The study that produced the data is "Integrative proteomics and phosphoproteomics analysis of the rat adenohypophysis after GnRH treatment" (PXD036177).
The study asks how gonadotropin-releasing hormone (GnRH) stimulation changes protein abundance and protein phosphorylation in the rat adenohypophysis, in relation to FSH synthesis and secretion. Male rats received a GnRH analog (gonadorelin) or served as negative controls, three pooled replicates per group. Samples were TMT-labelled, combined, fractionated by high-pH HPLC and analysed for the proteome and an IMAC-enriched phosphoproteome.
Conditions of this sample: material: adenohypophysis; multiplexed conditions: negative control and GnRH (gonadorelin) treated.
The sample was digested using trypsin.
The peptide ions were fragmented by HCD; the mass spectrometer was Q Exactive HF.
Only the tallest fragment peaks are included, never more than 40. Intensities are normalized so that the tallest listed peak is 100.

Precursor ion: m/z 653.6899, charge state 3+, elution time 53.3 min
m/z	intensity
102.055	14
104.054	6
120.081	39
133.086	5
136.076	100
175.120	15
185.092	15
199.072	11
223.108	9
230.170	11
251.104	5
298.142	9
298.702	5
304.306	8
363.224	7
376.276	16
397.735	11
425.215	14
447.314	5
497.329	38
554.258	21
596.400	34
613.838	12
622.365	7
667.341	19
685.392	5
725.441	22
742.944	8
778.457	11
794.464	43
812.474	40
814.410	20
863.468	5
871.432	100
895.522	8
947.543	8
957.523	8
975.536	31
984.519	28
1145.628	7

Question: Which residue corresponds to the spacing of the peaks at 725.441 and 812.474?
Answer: A difference of 87.033 is observed; it matches serine (S), residue mass 87.032.

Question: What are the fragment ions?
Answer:
175.120 → y1
425.215 → y3
554.258 → y4
667.341 → y5
814.410 → y6
871.432 → y7
984.519 → y8
497.329 → b3
596.400 → b4
725.441 → b5
812.474 → b6
975.536 → b7
794.464 → b6-H2O
957.523 → b7-H2O
947.543 → a7
223.108 → int. SY-CO
251.104 → int. SY
102.055 → E immonium
120.081 → F immonium
136.076 → Y immonium
230.170 → tag ion

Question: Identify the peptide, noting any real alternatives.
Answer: [+229.1629]-GPIVESYIGFIESYR (confidence 99%)

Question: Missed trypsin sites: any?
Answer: No missed sites.

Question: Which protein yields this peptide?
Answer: Dipeptidyl peptidase 3 (Dpp3, O55096), residues 305 to 319; it is shared, with other genes numbering 1.

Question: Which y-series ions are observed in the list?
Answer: y1, y3, y4, y5, y6, y7 and y8.

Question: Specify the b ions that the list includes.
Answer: b3, b4, b5, b6 and b7.